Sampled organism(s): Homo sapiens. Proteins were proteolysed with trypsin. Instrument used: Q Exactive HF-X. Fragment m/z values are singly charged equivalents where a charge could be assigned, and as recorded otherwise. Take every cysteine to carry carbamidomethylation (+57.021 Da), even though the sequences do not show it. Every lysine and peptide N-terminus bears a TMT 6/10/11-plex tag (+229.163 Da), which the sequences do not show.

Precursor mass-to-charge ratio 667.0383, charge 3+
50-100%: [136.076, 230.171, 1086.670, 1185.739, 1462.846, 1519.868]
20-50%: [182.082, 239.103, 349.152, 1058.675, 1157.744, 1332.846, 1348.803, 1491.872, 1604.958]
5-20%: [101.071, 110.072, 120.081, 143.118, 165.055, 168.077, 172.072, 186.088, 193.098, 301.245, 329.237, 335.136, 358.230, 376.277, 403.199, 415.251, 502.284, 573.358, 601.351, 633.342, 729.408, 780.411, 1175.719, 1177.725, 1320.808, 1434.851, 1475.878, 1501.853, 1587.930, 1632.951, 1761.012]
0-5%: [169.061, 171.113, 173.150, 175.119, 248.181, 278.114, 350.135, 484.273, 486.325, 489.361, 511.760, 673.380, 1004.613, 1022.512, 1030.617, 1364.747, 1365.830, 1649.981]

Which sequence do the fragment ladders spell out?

The uncharged mass of the precursor at m/z 667.0383 (3+) is 1998.093 Da.

b ions: N-terminus first, starting mass one proton (1.007):
b1 358.230: +357.223 = Q with the terminal +229.16
b2 415.251: +57.021 = G
b3 502.284: +87.033 = S
b4 601.351: +99.067 = V
b5 729.408: +128.057 = Q
b6 1086.670: +357.262 = K(+229.16)
b7 1185.739: +99.069 = V
b8 1348.803: +163.064 = Y
b9 1462.846: +114.043 = N
b10 1519.868: +57.022 = G
b11 1632.951: +113.083 = L/I
b12 1761.012: +128.061 = Q
What is left from the last b ion to MH+ less water: 220.08 = tentatively G + Y, order unknown

Partial sequence: QGSVQKVYNGLQ[220.08]. L is written for L/I.

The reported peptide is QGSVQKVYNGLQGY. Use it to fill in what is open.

GY weighs 220.085, for the gap of 220.08.
Total: 1998.094 Da calculated, 1998.093 Da from the precursor.

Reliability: 99%
Fragment matches:
101.071: imm(Q)
136.076: imm(Y)
143.118: int. GL-CO
171.113: int. GL
172.072: int. NG
182.082: y1
186.088: int. QG
230.171: intact tag
239.103: y2
278.114: int. YN
335.136: int. YNG
349.152: y3-H2O
350.135: y3-NH3
358.230: b1
415.251: b2
484.273: b3-H2O
486.325: int. QK
502.284: b3
573.358: a4
601.351: b4
729.408: b5
1058.675: a6
1086.670: b6
1157.744: a7
1185.739: b7
1320.808: a8
1348.803: b8
1434.851: a9
1462.846: b9
1491.872: a10
1501.853: b10-H2O
1519.868: b10
1604.958: a11
1632.951: b11
1761.012: b12